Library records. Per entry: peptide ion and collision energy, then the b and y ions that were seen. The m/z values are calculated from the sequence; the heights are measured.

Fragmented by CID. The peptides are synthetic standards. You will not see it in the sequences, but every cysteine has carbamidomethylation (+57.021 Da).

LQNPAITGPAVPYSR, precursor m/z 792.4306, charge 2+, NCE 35
242.1499 (3) (b2);
356.1928 (5) (b3);
522.2671 (100) (y4);
524.2827 (4) (b5);
530.7929 (2) (y10^2);
614.8379 (8) (y12^2);
621.3355 (7) (y5);
637.3668 (15) (b6);
671.8593 (16) (y13^2);
738.4145 (11) (b7);
846.4468 (37) (y8);
947.4945 (54) (y9);
963.5258 (3) (b10);
1060.5786 (9) (y10);
1062.5942 (69) (b11);
1131.6157 (2) (y11);
1228.6685 (29) (y12);
1322.7103 (1) (b13);
1342.7114 (12) (y13);
1409.7423 (3) (b14)

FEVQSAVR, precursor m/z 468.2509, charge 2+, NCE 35
175.1190 (4) (y1);
274.1874 (6) (y2);
277.1183 (68) (b2);
330.1954 (11) (y6^2);
345.2245 (8) (y3);
376.1867 (18) (b3);
394.7167 (2) (y7^2);
432.2565 (30) (y4);
504.2453 (10) (b4);
560.3151 (41) (y5);
591.2773 (3) (b5);
659.3835 (100) (y6);
662.3144 (2) (b6);
761.3828 (3) (b7);
788.4261 (6) (y7)

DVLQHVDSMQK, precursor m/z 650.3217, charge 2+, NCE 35
215.1026 (12) (b2);
275.1714 (6) (y2);
304.6391 (1) (y5^2);
328.1867 (9) (b3);
346.6899 (6) (b6^2);
406.2119 (5) (y3);
422.7027 (16) (y7^2);
447.7194 (3) (b8^2);
456.2453 (4) (b4);
486.7320 (8) (y8^2);
493.2439 (53) (y4);
513.2397 (5) (b9^2);
543.2740 (77) (y9^2);
577.2690 (11) (b10^2);
592.8082 (38) (y10^2);
593.3042 (49) (b5);
608.2708 (45) (y5);
692.3726 (27) (b6);
707.3392 (37) (y6);
807.3995 (42) (b7);
844.3982 (100) (y7);
894.4316 (7) (b8);
972.4567 (20) (y8);
1025.4720 (16) (b9);
1085.5408 (12) (y9);
1153.5306 (24) (b10)

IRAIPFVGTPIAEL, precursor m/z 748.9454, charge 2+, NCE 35
261.1445 (1) (y2);
270.1924 (2) (b2);
332.1816 (3) (y3);
341.2296 (4) (b3);
427.7660 (2) (b8^2);
454.3136 (49) (b4);
478.2898 (1) (b9^2);
526.8162 (2) (b10^2);
542.3184 (38) (y5);
551.3664 (2) (b5);
583.3582 (5) (b11^2);
618.8768 (13) (b12^2);
643.3661 (3) (y6);
683.3981 (100) (b13^2);
692.4034 (3) (y13^2);
698.4348 (9) (b6);
700.3876 (16) (y7);
797.5032 (32) (b7);
799.4560 (7) (y8);
854.5247 (4) (b8);
955.5724 (45) (b9);
1043.5771 (57) (y10);
1165.7092 (14) (b11);
1227.6984 (2) (y12);
1236.7463 (13) (b12)

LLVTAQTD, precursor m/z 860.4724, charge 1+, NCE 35
326.2438 (2) (b3);
363.1510 (9) (y3);
427.2915 (10) (b4);
434.1881 (5) (y4);
498.3286 (33) (b5);
535.2358 (30) (y5);
626.3872 (100) (b6);
634.3043 (23) (y6);
727.4349 (87) (b7);
747.3883 (2) (y7)

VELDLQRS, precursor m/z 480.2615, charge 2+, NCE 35
229.1183 (57) (b2);
262.1510 (9) (y2);
342.2024 (11) (b3);
366.2060 (6) (y6^2);
390.2096 (18) (y3);
427.7402 (42) (b7^2);
430.7273 (3) (y7^2);
457.2293 (11) (b4);
503.2936 (15) (y4);
570.3134 (7) (b5);
618.3206 (34) (y5);
698.3719 (5) (b6);
731.4046 (100) (y6);
860.4472 (5) (y7)

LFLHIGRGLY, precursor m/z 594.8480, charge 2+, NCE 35
182.0812 (11) (y1);
261.1598 (22) (b2);
283.1583 (2) (y5^2);
295.1652 (3) (y2);
312.6970 (12) (b5^2);
339.7003 (2) (y6^2);
341.2078 (2) (b6^2);
352.1867 (1) (y3);
374.2438 (6) (b3);
408.2298 (73) (y7^2);
419.2583 (8) (b7^2);
447.7690 (24) (b8^2);
464.7718 (81) (y8^2);
504.3111 (82) (b9^2);
508.2878 (7) (y4);
511.3027 (33) (b4);
538.3060 (31) (y9^2);
565.3093 (100) (y5);
624.3868 (39) (b5);
678.3933 (70) (y6);
681.4083 (6) (b6);
815.4523 (58) (y7);
837.5094 (5) (b7);
894.5308 (7) (b8);
928.5363 (21) (y8);
1007.6149 (15) (b9);
1075.6047 (1) (y9)

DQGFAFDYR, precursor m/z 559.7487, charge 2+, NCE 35
175.1190 (2) (y1);
244.0928 (25) (b2);
300.6425 (3) (y4^2);
301.1143 (12) (b3);
338.1823 (25) (y2);
438.2060 (2) (y7^2);
448.1827 (23) (b4);
453.2092 (17) (y3);
502.2352 (15) (y8^2);
519.2198 (18) (b5);
600.2776 (36) (y4);
666.2882 (8) (b6);
671.3148 (74) (y5);
781.3151 (18) (b7);
818.3832 (16) (y6);
875.4046 (100) (y7);
944.3785 (3) (b8)

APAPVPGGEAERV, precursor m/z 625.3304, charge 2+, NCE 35
240.1343 (7) (b3);
274.1874 (4) (y2);
337.1870 (3) (b4);
403.2299 (2) (y3);
407.7063 (47) (y8^2);
436.2554 (23) (b5);
457.2405 (3) (y9^2);
474.2671 (4) (y4);
505.7669 (27) (y10^2);
533.3082 (5) (b6);
541.2855 (19) (y11^2);
566.7909 (9) (b12^2);
589.8118 (13) (y12^2);
590.3297 (9) (b7);
603.3097 (9) (y5);
660.3311 (4) (y6);
717.3526 (4) (y7);
776.3937 (3) (b9);
814.4053 (100) (y8);
913.4738 (4) (y9);
976.4734 (3) (b11);
1010.5266 (41) (y10);
1081.5636 (10) (y11)